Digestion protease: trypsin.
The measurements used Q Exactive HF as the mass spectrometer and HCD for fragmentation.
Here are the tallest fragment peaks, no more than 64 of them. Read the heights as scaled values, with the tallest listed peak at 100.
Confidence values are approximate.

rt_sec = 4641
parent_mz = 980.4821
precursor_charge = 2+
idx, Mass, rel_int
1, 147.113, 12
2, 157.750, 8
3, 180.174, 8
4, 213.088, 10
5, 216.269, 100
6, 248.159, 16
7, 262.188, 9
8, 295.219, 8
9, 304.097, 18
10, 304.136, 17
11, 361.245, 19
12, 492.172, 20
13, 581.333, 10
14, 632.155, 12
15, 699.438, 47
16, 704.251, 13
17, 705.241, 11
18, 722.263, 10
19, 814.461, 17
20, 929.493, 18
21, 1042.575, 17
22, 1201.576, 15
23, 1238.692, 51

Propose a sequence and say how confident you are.
ETFDNDPVLDDPLQITK - 0.99

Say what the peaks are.
147.113 = y1 | 248.159 = y2 | 361.245 = y3 | 699.438 = y6 | 814.461 = y7 | 929.493 = y8 | 1042.575 = y9 | 1238.692 = y11 | 722.263 = b6 | 213.088 = b2-H2O | 704.251 = b6-H2O | 705.241 = b6-NH3 | 492.172 = int FDND

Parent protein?
TBC1 domain family member 8B (TBC1D8B, F1MSJ6), residues 259 to 275.

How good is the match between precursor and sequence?
Compared with the calculated m/z (980.4809), the error amounts to +1.2 ppm.

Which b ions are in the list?
b6.

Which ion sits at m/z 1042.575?
What appears at m/z 1042.575 is y9, namely the last 9 residues (LDDPLQITK), charge 1+.